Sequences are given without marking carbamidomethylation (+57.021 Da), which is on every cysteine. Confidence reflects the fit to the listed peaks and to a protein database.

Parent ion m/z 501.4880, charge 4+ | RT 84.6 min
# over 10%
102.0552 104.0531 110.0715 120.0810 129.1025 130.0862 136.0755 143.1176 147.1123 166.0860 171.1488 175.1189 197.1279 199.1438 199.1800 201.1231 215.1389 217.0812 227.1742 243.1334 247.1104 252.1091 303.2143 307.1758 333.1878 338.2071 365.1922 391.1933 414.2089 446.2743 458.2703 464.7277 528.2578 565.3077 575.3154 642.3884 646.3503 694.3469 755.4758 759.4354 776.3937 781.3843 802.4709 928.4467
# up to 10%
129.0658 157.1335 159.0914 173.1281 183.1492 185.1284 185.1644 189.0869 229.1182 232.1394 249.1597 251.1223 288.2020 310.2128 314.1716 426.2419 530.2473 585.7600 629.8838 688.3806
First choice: YIHNLSSEMFSEFDKR (very strong, 99%)
Molecular formula: C89H131N23O28S | Error: -1.3 ppm | Cleavages seen: 9 of 15 | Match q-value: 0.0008 | Protein's organism: Homo sapiens | Specificity: one end was not made by the enzyme | Stretches of unproven order: Y1-H3, L5-E8, F13-D14
Identified fragments: 102.0552 -> E immonium, 104.0531 -> M immonium, 110.0715 -> H immonium, 120.0810 -> F immonium, 136.0755 -> Y immonium, 175.1189 -> y1, 249.1597 -> a2, 303.2143 -> y2, 365.1922 -> internal IHN, 391.1933 -> y6++, 414.2089 -> b3, 464.7277 -> y7++, 528.2578 -> b4, 530.2473 -> y8++, 565.3077 -> y4, 585.7600 -> y9-H2O++, 694.3469 -> y5, 781.3843 -> y6, 928.4467 -> y7

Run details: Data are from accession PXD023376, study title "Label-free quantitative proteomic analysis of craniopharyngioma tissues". Species: Homo sapiens. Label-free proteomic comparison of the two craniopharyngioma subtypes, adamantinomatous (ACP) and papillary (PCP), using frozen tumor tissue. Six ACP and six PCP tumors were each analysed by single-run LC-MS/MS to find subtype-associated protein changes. The proteins were cleaved with trypsin. Precursors were fragmented using HCD; instrument: Q Exactive Plus.